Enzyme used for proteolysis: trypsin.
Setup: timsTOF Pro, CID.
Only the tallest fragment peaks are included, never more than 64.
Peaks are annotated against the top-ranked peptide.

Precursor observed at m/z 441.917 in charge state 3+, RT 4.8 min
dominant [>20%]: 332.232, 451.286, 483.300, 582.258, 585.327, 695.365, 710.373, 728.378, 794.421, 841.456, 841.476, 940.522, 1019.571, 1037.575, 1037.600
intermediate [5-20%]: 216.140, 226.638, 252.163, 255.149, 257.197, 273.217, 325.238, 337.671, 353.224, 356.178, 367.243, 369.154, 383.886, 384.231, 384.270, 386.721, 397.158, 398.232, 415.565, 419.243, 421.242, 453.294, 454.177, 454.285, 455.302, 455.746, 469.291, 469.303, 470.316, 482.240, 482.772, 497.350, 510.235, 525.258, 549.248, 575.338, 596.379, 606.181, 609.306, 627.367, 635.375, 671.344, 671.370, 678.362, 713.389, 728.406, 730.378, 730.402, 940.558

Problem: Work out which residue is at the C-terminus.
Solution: Lysine, K.

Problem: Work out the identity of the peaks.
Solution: 226.64: y4-NH3^2+; 257.20: y2-H2O; 332.23: y3; 356.18: y7-NH3^2+; 384.23: b4; 455.30: a5; 469.29: y4; 483.30: b5; 596.38: b6; 635.38: b7-H2O; 671.34: y6; 710.37: y7-H2O; 728.38: y7; 841.46: y8; 940.52: y9; 1019.57: y10-H2O; 1037.58: y10

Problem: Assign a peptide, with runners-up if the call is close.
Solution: ASKPVLGSDHGKK (prob. 0.99)

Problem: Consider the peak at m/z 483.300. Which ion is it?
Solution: The peak at m/z 483.300 is the ion b5, which here means the first 5 residues (ASKPV), charge 1+.